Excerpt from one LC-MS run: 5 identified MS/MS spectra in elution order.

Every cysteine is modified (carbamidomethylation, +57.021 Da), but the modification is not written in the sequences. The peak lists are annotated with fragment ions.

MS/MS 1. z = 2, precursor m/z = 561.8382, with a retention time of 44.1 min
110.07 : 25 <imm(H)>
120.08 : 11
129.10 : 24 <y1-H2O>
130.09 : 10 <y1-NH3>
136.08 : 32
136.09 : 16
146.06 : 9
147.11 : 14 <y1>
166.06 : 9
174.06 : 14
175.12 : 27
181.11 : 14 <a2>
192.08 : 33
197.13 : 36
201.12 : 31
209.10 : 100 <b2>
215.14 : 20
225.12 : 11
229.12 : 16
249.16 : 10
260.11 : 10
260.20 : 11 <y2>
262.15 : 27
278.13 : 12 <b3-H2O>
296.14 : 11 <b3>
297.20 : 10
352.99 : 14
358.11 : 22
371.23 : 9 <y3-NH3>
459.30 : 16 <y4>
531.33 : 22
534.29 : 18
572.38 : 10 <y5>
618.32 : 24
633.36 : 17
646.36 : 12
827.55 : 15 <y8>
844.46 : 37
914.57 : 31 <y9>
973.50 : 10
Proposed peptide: AHSAALLAQLK
Assignment confidence: 0.99
Stretches of unproven order: A1-H2, A4-L6, A8-Q9

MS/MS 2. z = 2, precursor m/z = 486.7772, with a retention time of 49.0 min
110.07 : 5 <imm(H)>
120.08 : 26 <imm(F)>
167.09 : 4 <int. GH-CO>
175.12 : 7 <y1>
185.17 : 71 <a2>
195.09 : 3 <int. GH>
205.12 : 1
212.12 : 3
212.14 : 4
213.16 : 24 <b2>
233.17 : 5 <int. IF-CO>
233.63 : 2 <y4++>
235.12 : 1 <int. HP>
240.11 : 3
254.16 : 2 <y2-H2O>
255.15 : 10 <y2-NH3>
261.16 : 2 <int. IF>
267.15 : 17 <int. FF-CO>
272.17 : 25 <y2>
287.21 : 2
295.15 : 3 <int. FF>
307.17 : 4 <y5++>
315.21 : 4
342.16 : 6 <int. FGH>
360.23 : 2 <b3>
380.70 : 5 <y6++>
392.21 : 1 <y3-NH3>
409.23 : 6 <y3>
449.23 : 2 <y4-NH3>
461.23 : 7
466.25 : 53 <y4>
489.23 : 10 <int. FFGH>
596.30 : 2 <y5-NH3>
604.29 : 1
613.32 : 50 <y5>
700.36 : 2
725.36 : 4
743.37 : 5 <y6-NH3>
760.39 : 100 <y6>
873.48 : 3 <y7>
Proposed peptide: VIFFGHPR
Assignment confidence: 0.99
Stretches of unproven order: none

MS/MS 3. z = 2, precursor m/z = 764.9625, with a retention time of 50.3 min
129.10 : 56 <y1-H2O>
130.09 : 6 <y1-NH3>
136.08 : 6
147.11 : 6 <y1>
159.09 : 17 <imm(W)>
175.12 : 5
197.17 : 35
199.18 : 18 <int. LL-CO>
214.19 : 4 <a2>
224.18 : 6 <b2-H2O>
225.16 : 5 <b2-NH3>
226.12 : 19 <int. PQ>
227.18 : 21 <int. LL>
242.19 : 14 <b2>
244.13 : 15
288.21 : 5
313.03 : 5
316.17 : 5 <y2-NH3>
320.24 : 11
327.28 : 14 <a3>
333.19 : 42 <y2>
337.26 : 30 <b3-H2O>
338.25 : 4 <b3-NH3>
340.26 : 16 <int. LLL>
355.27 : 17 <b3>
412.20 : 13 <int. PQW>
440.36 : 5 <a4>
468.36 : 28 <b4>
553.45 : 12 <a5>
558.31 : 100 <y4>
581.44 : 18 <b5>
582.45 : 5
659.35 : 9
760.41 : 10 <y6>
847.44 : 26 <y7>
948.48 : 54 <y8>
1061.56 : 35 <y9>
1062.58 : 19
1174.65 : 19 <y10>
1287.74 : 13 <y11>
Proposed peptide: KLLLITSTTPQWK
Assignment confidence: 0.99
Species: Homo sapiens | Stretches of unproven order: K1-L2, P10-Q11

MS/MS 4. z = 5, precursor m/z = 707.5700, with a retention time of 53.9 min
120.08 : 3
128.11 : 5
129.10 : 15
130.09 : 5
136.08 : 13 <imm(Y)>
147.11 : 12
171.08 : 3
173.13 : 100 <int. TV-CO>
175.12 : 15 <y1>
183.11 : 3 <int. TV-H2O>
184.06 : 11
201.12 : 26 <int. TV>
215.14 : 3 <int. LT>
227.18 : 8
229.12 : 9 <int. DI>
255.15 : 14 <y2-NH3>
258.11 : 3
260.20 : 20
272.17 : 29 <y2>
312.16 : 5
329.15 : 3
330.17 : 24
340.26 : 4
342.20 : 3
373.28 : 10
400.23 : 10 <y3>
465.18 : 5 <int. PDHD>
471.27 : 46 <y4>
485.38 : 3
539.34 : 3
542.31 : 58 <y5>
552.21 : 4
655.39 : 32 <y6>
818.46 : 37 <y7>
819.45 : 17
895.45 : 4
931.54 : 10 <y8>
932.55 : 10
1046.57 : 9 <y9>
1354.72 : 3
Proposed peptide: (+43.01)-PLTCLAHTRTVTTLAVCISPDHDIYLAAQPR
Assignment confidence: 0.90
Species: Homo sapiens | Stretches of unproven order: P1-H22

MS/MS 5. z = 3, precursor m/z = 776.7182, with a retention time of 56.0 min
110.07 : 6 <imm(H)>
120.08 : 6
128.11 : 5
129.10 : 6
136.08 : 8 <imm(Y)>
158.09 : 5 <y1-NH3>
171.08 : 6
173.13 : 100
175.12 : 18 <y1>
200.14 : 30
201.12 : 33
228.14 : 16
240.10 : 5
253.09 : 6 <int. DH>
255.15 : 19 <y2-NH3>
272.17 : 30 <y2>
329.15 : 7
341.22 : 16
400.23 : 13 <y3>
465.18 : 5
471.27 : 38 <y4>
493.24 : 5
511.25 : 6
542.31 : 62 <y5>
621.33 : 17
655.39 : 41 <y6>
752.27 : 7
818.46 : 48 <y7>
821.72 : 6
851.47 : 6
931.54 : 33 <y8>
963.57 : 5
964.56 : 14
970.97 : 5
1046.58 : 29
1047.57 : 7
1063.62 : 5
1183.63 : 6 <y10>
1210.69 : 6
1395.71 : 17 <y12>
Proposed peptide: (+42.01)-VTSSAVCVSPDHDIYLAAQPR
Assignment confidence: 0.99
Species: Homo sapiens | Stretches of unproven order: V1-S9, P10-D11, H12-D13

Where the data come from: Taxon: Homo sapiens. Frag. method: HCD.